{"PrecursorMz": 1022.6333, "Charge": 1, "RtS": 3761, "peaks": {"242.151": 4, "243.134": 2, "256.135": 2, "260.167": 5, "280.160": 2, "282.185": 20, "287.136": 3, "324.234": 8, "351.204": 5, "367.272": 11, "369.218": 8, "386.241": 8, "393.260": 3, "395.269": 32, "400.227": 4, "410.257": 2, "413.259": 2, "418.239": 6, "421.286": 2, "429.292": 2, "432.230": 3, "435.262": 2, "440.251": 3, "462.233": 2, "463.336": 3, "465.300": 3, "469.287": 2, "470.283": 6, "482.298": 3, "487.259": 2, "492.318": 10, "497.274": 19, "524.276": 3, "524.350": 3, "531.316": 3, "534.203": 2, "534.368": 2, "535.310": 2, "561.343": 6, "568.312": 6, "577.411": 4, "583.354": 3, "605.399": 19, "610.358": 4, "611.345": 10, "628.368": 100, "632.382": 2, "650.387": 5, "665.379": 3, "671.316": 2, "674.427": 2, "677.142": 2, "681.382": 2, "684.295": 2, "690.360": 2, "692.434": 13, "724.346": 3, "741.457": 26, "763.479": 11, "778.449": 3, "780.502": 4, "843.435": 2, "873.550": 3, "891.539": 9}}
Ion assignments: y6 628.368 | b4 395.269 | y7 741.457 | b3 282.185 | internal PISAQ 497.274 | b6 605.399 | b7 692.434 | b8 763.479 | a4 367.272 | y6-NH3 611.345 | b5 492.318 | b9 891.539 | internal PISA 369.218 | internal PII 324.234 | y4 418.239 | y2 260.167 | a6 577.411 | y4-H2O 400.227 | y6-H2O 610.358 | y2-H2O 242.151 | internal SAQ 287.136 | b9-H2O 873.550 | y5 531.316 | internal PIIPI 534.368 | b7-H2O 674.427 | internal PIIP 421.286
Call: APIIPISAQL, near certain, 99%
PTMs: none
Elemental formula: C48H83N11O13
Intensity explained: 74%
Backbone bonds with an ion: 7 of 9
Measured neutral mass: 1021.626 Da
Stretches of unproven order: A1-I3

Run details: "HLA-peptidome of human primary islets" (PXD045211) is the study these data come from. Sample species: Homo sapiens. Sample details: material: pancreatic islets; clinical group: non-diabetic donor; treatment: none (untreated); extract: HLA class I-bound peptides (W6/32 immunoprecipitation). Digestion: none; peptides measured without protease treatment. The instrument was timsTOF SCP.